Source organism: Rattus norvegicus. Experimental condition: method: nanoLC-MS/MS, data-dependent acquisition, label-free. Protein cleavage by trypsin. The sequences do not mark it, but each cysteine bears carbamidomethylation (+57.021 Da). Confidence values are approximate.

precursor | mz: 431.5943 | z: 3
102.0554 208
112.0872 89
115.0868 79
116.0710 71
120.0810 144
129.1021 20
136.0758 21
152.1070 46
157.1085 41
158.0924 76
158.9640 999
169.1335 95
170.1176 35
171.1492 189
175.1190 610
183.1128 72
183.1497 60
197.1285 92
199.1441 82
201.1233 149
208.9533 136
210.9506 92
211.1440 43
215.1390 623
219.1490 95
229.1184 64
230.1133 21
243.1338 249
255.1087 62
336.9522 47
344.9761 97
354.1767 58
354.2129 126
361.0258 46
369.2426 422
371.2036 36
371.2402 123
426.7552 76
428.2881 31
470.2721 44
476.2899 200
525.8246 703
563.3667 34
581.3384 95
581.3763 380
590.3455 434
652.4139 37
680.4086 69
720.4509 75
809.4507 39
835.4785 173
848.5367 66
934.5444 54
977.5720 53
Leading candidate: LQ[+0.9840]VVDRPLPVR
Conf.: confident, 99%
Matched intensity: 67%
Cleavages seen: 9 of 10
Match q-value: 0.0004
Protein's organism: Rattus norvegicus
Order not fixed by the main ion series: P9-V10
Matched peaks: Imm-R-NH3 at 112.0872 | y1-H2O at 157.1085 | y1-NH3 at 158.0924 | internal PV-CO at 169.1335 | internal VV-CO at 171.1492 | y1 at 175.1190 | internal PL-CO at 183.1497 | internal PV at 197.1285 | internal VV at 199.1441 | internal Q[+0.9840]V-CO at 201.1233 | internal PL at 211.1440 | a2 at 215.1390 | internal Q[+0.9840]V at 229.1184 | b2 at 243.1338 | y3-NH3 at 354.2129 | y6^2 at 369.2426 | internal VDR at 371.2036 | y3 at 371.2402 | y7^2 at 426.7552 | internal VVDR at 470.2721 | y8^2 at 476.2899 | y9^2 at 525.8246 | y10-H2O^2 at 581.3384 | y5 at 581.3763 | y10^2 at 590.3455 | y6-NH3 at 720.4509 | b7 at 809.4507 | y7-NH3 at 835.4785 | y8-NH3 at 934.5444